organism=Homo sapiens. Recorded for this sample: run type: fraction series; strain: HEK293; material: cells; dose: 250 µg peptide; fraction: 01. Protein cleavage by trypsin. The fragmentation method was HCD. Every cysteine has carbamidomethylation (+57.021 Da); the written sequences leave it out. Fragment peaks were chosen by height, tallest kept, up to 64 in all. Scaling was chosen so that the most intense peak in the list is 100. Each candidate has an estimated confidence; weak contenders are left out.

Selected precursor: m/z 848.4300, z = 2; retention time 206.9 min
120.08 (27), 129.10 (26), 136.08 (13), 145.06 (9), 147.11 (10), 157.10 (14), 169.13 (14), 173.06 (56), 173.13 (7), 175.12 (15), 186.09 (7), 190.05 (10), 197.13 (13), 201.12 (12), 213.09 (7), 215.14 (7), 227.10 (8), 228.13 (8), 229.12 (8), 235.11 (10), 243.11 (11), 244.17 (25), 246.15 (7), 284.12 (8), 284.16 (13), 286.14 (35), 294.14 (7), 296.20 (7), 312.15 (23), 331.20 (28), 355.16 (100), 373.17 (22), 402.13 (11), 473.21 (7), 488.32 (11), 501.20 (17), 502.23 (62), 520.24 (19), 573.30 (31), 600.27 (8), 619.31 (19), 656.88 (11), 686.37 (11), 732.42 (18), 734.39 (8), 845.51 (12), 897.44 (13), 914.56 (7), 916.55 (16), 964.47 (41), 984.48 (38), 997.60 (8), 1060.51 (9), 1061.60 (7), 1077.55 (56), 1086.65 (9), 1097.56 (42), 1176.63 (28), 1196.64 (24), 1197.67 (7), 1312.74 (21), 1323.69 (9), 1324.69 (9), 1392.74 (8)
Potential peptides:
1. (+43.01)-ELSFVLDYINQSPK (99%)
Modifications: carbamylation on the N-terminus | Theoretical neutral mass: 1694.8516 Da | Precursor mass error: -3.6 ppm | Cleavages seen: 10 of 13 | Taxon: Homo sapiens | Order not shown by the fragments: D7-I9, N10-Q11
Ion assignments:
120.08 27 imm(F)
129.10 26 y1-H2O
136.08 13 imm(Y)
145.06 9 a1
147.11 10 y1
157.10 14 n/a
169.13 14 n/a
173.06 56 b1
173.13 7 internal LS-CO
175.12 15 n/a
186.09 7 n/a
190.05 10 n/a
197.13 13 n/a
201.12 12 internal LS
213.09 7 n/a
215.14 7 n/a
227.10 8 n/a
228.13 8 internal IN
229.12 8 internal LD
235.11 10 internal SF
243.11 11 internal NQ
244.17 25 y2
246.15 7 n/a
284.12 8 n/a
284.16 13 n/a
286.14 35 b2
294.14 7 n/a
296.20 7 n/a
312.15 23 n/a
331.20 28 y3
355.16 100 b3-H2O
373.17 22 b3
402.13 11 n/a
473.21 7 n/a
488.32 11 n/a
501.20 17 n/a
502.23 62 b4-H2O
520.24 19 b4
573.30 31 y5
600.27 8 n/a
619.31 19 b5
656.88 11 n/a
686.37 11 n/a
732.42 18 n/a
734.39 8 n/a
845.51 12 n/a
897.44 13 n/a
914.56 7 n/a
916.55 16 n/a
964.47 41 y8
984.48 38 n/a
997.60 8 n/a
1060.51 9 n/a
1061.60 7 n/a
1077.55 56 y9
1086.65 9 n/a
1097.56 42 n/a
1176.63 28 y10
1196.64 24 n/a
1197.67 7 n/a
1312.74 21 n/a
1323.69 9 y11
1324.69 9 y11+i
1392.74 8 n/a